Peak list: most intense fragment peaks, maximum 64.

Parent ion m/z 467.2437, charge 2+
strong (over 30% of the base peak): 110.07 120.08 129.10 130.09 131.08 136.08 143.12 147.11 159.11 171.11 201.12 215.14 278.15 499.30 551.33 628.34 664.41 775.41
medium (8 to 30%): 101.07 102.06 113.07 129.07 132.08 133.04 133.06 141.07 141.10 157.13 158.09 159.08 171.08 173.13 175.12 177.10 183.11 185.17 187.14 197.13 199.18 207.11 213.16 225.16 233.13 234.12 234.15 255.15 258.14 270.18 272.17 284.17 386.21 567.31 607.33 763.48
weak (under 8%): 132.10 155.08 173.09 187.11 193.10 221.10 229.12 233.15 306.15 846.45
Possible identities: {"[Carbamidomethyl]-TFEINPR": "85%"}
PTMs: carbamidomethylation on the N-terminus | Molecular formula: C41H64N12O13 | Precursor mass error: +1.4 ppm | Share of listed intensity explained: 32% | Bond coverage: 6 of 6 | Source protein: Endoplasmin (Hsp90b1, P08113) | Position in protein: 684-690 | Neutral mass: 932.473 Da | Order not shown by the fragments: none
Peak labels:
* 175.12 = y1+
* 272.17 = y2+
* 386.21 = y3+
* 499.30 = y4+
* 628.34 = y5+
* 775.41 = y6+
* 159.08 = b1+
* 306.15 = b2+
* 158.09 = y1-NH3+
* 255.15 = y2-NH3+
* 131.08 = a1+
* 278.15 = a2+
* 102.06 = Imm-E
* 120.08 = Imm-F

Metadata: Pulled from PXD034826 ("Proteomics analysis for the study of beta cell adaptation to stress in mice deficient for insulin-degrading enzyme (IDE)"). The sample derives from Mus musculus. Sample conditions: strain: NOD; material: pancreatic islets. The proteins underwent trypsin digestion. Spectrometer: timsTOF. Fragments with a clear isotope pattern were recalculated as singly charged ions.